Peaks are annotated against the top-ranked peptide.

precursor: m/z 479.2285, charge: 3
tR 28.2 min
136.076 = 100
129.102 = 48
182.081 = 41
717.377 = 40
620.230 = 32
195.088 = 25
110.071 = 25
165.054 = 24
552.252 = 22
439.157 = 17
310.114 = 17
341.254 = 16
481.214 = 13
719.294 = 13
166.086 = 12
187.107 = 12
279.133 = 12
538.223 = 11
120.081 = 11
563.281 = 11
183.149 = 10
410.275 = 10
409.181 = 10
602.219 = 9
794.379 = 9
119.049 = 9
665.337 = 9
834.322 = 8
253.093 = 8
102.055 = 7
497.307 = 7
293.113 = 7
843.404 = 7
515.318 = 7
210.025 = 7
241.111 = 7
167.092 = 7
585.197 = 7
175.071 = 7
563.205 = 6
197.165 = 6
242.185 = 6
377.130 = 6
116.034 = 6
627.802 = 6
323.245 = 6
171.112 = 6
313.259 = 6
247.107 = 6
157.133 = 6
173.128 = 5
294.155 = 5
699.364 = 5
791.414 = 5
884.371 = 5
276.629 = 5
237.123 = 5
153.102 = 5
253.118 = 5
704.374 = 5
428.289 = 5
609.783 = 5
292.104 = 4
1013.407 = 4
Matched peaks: 182.081 is y1 +Y; 563.205 is y4 +HDE; 620.230 is y5 +G; 719.294 is y6 +V; 834.322 is y7 +D; 242.185 is b2 +KI; 341.254 is b3 +V; 428.289 is b4 +S; 515.318 is b5 +S; 717.377 is b7 +SD; 563.281 is b11(2+); 627.802 is b12(2+) +E; 293.113 is y2-18; 602.219 is y5-18; 323.245 is b3-18; 410.275 is b4-18; 497.307 is b5-18; 699.364 is b7-18; 313.259 is a3; 167.092 is int(GH-28); 175.071 is int(SS); 187.107 is int(VS); 195.088 is int(GH); 253.093 is int(HD); 294.155 is int(VGH); 310.114 is int(GHD); 377.130 is int(SSSD); 409.181 is int(DVGH); 439.157 is int(GHDE); 102.055 is immonium E; 110.071 is immonium H; 136.076 is immonium Y
Suggested sequence: KIVSSSDVGHDEY 0.99
Formula: C61H94N16O24 | Monoisotopic mass: 1434.6627 Da | Source protein: Spectrin beta chain, non-erythrocytic 1 (SPTBN1, Q01082) | Neutral mass: 1434.664 Da | Residues the ladder does not order: K1-I2, H10-D11

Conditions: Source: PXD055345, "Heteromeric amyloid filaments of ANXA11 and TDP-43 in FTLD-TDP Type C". Source organism: Homo sapiens. Conditions of this sample: material: prefrontal cortex, sarkosyl-insoluble filament extract; clinical group: FTLD-TDP type C; extract: sarkosyl-insoluble, chymotrypsin digest; fraction: 1. Enzyme used for proteolysis: chymotrypsin. Note that the data were acquired on Q Exactive Plus with HCD fragmentation.